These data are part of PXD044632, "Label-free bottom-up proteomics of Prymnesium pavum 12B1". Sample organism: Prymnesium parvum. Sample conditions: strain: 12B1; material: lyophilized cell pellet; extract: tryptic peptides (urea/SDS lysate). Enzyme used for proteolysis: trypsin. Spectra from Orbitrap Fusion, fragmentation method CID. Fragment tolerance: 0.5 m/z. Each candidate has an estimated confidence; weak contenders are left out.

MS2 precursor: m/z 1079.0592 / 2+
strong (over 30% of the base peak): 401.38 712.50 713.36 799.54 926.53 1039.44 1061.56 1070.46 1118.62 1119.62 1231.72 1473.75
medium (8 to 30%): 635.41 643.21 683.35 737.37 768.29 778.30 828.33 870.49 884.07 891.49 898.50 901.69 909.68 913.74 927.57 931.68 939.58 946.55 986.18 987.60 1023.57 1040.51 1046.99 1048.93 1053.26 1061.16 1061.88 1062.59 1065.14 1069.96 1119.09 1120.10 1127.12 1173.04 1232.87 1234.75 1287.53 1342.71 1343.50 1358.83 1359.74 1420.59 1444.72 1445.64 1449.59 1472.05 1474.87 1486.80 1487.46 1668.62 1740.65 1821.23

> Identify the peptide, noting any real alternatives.
IVDDQINQLGDM(+15.99)SPTLLLR
Certainty: almost certain, 99%

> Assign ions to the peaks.
y3 401.38, y6 712.50, y7 799.54, y8 946.55, y9 1061.56, y10 1118.62, y11 1231.72, y12 1359.74, y13 1473.75, y13++ 737.37, b8 926.53, b9 1039.44, b13 1445.64, y12-NH3 1342.71, a8 898.50, prec-H2O++ 1070.46, y6 M+1 713.36, b8 M+1 927.57, b9 M+1 1040.51, y11 M+1 1232.87, y13 M+1 1474.87